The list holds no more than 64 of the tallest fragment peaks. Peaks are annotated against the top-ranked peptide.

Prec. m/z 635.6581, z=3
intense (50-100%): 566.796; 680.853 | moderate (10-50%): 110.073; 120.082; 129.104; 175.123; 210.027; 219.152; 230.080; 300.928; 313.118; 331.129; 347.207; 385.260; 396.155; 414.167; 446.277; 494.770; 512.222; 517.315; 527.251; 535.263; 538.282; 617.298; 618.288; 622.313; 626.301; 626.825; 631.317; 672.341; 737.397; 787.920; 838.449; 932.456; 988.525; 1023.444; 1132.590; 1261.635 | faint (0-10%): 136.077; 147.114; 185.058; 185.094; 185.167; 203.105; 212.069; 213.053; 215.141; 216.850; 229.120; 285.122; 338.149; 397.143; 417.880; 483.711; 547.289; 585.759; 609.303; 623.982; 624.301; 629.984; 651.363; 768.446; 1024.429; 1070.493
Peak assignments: 175.123 y_1 | 347.207 y_3 | 446.277 y_4 | 517.315 y_5 | 988.525 y_9 | 494.770 y_9++ | 538.282 y_10++ | 1132.590 y_11 | 566.796 y_11++ | 1261.635 y_12 | 631.317 y_12++ | 680.853 y_13++ | 737.397 y_14++ | 787.920 y_15++ | 838.449 y_16++ | 230.080 b_2 | 331.129 b_3 | 622.313 y_12-H2O++ | 672.341 y_13-NH3++ | 212.069 b_2-H2O | 213.053 b_2-NH3 | 313.118 b_3-H2O | 414.167 b_4-H2O | 527.251 b_5-H2O | 629.984 p-NH3+++ | 185.094 internal-TT-H2O | 203.105 internal-TT | 215.141 internal-TI | 229.120 internal-VE
Top hit: DNTTIVEGSGDK[Carbamidomethyl]NAVATR
Certainty: 55%
Next best: DNTTIVEGSGD[Carbamidomethyl]KNAVATR (prob. 20%); something else (prob. 25%)
Positional isomers that this scan does not fully resolve.
Observed mass: 1903.952 Da

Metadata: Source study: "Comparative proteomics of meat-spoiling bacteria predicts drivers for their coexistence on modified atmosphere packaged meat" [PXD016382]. Recorded for this sample: material: bacterial cells; medium: meat simulation medium; time: exponential growth phase. Proteins were digested with trypsin. Instrument: Q Exactive HF-X, HCD.